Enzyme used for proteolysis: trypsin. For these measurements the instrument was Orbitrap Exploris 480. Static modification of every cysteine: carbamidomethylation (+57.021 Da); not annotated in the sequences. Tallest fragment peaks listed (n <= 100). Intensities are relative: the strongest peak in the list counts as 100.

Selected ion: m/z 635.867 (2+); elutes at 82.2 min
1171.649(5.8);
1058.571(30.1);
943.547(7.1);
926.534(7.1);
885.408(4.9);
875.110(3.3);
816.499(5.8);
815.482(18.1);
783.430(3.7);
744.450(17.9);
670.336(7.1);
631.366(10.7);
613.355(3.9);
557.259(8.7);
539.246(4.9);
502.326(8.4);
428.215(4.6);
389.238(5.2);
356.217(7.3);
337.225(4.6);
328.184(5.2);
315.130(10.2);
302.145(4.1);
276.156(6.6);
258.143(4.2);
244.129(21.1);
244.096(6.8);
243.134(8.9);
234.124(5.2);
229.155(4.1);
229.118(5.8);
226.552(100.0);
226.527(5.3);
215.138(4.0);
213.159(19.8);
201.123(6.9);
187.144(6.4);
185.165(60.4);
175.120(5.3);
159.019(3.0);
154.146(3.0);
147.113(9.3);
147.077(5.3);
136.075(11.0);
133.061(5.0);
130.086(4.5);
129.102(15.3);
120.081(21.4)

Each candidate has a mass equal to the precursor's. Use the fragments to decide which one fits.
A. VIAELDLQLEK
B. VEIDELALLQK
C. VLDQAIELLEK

VLDQAIELLEK, option C.

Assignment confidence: 99%
Ions assigned:
129.102 y1-18
130.086 y1-17
147.113 y1
185.165 a2
201.123 int(LD-28)
213.159 b2
215.138 int(IE-28)
229.118 int(LD)
243.134 int(IE)
258.143 y2-18
276.156 y2
315.130 int(DQA)
328.184 b3
356.217 int(IEL)
389.238 y3
428.215 int(LDQA)
502.326 y4
613.355 y5-18
631.366 y5
744.450 y6
815.482 y7
926.534 y8-17
943.547 y8
1058.571 y9
1171.649 y10